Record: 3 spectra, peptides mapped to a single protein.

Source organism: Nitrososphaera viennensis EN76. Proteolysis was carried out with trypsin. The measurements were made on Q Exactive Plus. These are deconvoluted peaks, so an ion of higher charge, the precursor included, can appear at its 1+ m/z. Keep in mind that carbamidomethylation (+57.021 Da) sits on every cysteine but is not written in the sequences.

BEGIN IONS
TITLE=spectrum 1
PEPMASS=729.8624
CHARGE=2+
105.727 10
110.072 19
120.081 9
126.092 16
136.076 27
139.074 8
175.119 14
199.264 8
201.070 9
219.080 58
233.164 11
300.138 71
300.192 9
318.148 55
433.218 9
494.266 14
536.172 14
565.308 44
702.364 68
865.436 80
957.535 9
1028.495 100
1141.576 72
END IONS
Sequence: MSVLYYHAYVGR
Posterior probability: 99%
Marked peaks:
1028.495	y8
865.436	y7
1141.576	y9
300.138	b3-H2O
702.364	y6
219.080	b2
318.148	b3
565.308	y5
136.076	imm(Y)
110.072	imm(H)
175.119	y1
494.266	y4
201.070	b2-H2O
433.218	y7++
300.192	int. SVL

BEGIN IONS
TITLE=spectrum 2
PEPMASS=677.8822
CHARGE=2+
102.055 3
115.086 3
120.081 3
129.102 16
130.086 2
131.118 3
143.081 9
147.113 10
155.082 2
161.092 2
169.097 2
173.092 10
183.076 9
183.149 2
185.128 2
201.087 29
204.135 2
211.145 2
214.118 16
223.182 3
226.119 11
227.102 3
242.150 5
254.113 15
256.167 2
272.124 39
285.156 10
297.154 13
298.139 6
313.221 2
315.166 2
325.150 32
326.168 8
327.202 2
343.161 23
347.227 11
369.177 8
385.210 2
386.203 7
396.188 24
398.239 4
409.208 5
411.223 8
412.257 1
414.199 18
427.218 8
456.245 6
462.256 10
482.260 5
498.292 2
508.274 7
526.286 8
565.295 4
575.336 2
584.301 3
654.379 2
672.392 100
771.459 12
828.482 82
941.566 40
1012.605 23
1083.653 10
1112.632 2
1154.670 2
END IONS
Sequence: EAAAALGVPIDTVK
Posterior probability: 99%
Marked peaks:
672.392	y6
828.482	y8
941.566	y9
272.124	b3
325.150	b4-H2O
201.087	b2
396.188	b5-H2O
1012.605	y10
343.161	b4
414.199	b5
214.118	int. AAA
129.102	y1-H2O
254.113	b3-H2O
771.459	y7
347.227	y3
147.113	y1
285.156	int. AAAA
173.092	a2
462.256	y4
143.081	int. AA
183.076	b2-H2O
326.168	int. PID
526.286	int. PIDTV
427.218	int. PIDT
386.203	a5
242.150	int. ALG
102.055	a1
115.086	int. AA-CO
584.301	b7
315.166	a4
1154.670	y12
654.379	y6-H2O
498.292	y10-NH3++
211.145	int. PI
183.149	int. PI-CO
256.167	int. AAL
130.086	y1-NH3
327.202	int. AAAL
185.128	int. AL
575.336	y5

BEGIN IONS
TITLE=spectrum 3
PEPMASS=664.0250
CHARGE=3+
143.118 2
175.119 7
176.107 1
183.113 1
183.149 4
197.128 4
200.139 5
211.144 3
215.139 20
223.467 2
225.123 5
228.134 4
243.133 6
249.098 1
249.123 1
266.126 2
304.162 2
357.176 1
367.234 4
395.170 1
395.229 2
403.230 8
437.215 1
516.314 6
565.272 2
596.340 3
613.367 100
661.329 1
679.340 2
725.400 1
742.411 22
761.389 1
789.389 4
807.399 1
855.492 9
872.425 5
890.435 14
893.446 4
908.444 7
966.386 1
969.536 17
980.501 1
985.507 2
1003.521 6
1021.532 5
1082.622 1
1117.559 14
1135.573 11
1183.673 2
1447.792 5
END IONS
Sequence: ELGIEHQTINIEPIVER
Posterior probability: 99%
Marked peaks:
613.367	y5
742.411	y6
215.139	a2
969.536	y8
890.435	b8-H2O
1117.559	b10-H2O
1135.573	b10
855.492	y7
403.230	y3
175.119	y1
908.444	b8
1003.521	b9-H2O
516.314	y4
243.133	b2
225.123	b2-H2O
200.139	int. IN-CO
1021.532	b9
183.149	int. PI-CO
228.134	int. IN
789.389	b7-H2O
211.144	int. PI
596.340	y5-NH3
304.162	y2
679.340	b6
266.126	int. HQ
395.229	b4-H2O
1183.673	y10
437.215	int. GIEH
1082.622	y9
357.176	int. NIE
807.399	b7
395.170	int. EHQ
661.329	b6-H2O

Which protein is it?
NH(3)-dependent NAD(+) synthetase (nadE, A0A060HL98).

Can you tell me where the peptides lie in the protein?
ELGIEHQTINIEPIVER (100-116), MSVLYYHAYVGR (139-150), EAAAALGVPIDTVK (243-256).

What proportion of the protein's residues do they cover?
The peptides include 43 of the 278 residues of the protein (15%).